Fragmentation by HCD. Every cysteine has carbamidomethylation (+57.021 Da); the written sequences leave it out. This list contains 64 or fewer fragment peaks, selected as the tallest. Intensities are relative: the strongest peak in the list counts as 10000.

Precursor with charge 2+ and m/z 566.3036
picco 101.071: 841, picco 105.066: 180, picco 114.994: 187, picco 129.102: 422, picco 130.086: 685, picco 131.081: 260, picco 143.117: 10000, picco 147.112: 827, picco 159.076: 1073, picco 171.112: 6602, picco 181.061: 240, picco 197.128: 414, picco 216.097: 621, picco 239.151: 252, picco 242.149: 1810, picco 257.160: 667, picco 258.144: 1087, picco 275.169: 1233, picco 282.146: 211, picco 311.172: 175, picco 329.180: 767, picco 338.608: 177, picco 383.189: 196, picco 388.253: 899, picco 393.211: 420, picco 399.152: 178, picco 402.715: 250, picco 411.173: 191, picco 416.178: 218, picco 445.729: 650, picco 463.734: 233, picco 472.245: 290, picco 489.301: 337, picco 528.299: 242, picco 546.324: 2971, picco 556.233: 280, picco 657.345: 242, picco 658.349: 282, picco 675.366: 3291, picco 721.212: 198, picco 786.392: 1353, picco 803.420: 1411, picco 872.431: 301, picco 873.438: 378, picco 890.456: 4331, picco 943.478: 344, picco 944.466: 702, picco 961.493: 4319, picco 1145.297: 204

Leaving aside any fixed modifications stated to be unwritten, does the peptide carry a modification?
None to report.

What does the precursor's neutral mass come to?
With 1.00728 as the proton mass, (m/z − 1.00728) × 2 = 1130.593 Da.

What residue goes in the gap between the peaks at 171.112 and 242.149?
A residue mass of 71.037, that of alanine (A), matches the observed gap of 71.037.

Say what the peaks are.
- 147.112: y1
- 275.169: y2
- 388.253: y3
- 489.301: y4
- 546.324: y5
- 675.366: y6
- 803.420: y7
- 890.456: y8
- 445.729: y8^2+
- 961.493: y9
- 171.112: b2
- 242.149: b3
- 329.180: b4
- 129.102: y1-18
- 130.086: y1-17
- 257.160: y2-18
- 258.144: y2-17
- 786.392: y7-17
- 393.211: y7-18^2+
- 943.478: y9-18
- 944.466: y9-17
- 472.245: y9-18^2+
- 311.172: b4-18
- 143.117: a2
- 131.081: internal AS-28
- 159.076: internal AS
- 216.097: internal SQ
- 416.178: internal ASQE
- 101.071: immonium Q

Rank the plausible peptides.
GLASQEGTIQK
How sure: 99%

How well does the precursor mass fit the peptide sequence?
m/z calculated: 566.3039. Resulting error: -0.4 ppm.